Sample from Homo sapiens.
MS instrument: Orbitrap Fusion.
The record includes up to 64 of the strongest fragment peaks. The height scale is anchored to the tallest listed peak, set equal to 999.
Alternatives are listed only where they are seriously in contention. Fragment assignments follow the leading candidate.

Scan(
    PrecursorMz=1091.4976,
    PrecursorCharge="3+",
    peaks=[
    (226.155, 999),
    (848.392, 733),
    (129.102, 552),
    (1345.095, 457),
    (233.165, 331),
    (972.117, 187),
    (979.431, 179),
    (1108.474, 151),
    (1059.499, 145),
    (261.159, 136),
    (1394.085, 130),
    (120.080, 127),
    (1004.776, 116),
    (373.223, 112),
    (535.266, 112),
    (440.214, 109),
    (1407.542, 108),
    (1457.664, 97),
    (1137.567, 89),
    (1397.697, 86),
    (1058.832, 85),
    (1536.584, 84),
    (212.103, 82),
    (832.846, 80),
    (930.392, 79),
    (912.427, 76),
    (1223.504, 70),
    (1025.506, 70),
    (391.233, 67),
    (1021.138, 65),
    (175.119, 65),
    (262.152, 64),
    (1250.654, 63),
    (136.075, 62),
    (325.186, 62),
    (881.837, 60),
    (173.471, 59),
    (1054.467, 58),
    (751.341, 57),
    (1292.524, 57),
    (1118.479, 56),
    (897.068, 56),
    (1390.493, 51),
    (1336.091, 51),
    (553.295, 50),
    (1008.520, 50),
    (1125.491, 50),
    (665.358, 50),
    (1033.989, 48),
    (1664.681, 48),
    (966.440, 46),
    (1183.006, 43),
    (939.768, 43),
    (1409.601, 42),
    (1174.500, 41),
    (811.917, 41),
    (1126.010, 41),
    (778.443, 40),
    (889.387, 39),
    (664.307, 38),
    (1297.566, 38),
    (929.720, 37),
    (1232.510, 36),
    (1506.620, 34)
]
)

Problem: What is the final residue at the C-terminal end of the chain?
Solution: R, that is, arginine.

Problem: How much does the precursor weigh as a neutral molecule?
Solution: The calculation (m/z − 1.00728) × 3 returns 3271.471 Da.

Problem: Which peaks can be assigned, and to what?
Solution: 175.119 [y1], 262.152 [y2], 535.266 [y4], 664.307 [y5], 751.341 [y6], 848.392 [y7], 979.431 [y8], 1108.474 [y9], 1223.504 [y10], 1390.493 [y11], 881.837 [y14++], 1174.500 [y19++], 1394.085 [y23++], 1004.776 [y25+++], 261.159 [b2], 1292.524 [y11-H3PO4], 1407.542 [y12-H3PO4], 1536.584 [y13-H3PO4], 1664.681 [y14-H3PO4], 832.846 [y14-H3PO4++], 889.387 [y15-H3PO4++], 1125.491 [y19-H3PO4++], 1183.006 [y20-H3PO4++], 1345.095 [y23-H3PO4++], 1457.664 [y25-H3PO4++], 233.165 [a2], 1058.832 [parent-H3PO4+++], 212.103 [int. PN], 226.155 [int. PK], 325.186 [int. PNL], 373.223 [int. FPK], 440.214 [int. PNLD], 553.295 [int. PNLDI], 665.358 [int. PKPNLD], 120.080 [immonium F], 1126.010 [y19-H3PO4++ M+1]

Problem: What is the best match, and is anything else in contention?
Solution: IFPKPNLDITEEIKEDS(+79.97)DEMPSEC(+57.02)ISR - high